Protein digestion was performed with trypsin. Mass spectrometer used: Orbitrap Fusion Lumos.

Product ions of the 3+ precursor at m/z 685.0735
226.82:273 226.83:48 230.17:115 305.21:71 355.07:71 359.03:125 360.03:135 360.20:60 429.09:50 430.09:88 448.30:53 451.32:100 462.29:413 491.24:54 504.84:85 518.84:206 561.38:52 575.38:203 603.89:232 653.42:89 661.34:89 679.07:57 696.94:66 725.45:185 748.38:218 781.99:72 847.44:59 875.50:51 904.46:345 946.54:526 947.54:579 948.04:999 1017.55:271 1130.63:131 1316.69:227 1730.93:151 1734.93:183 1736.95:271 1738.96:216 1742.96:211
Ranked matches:
- [TMTpro]-K[TMTpro]GEILGVSGLMGAGR (confidence 99%)
Modifications: a TMTpro tag on the N-terminus and a TMTpro tag on K1 | Molecular formula: C77[13C]14H159N21[15N]4O25S | Theoretical neutral mass: 2052.2011 Da | Matched intensity: 41% | Neutral mass: 2052.199 Da
Interpreted peaks:
360.20 y4
491.24 y5
661.34 y7
748.38 y8
847.44 y9
904.46 y10
1017.55 y11
1130.63 y12
1316.69 y14
462.29 b3++
518.84 b4++
575.38 b5++
603.89 b6++
653.42 b7++
696.94 b8++
725.45 b9++
781.99 b10++
679.07 precursor-H2O+++
305.21 intact tag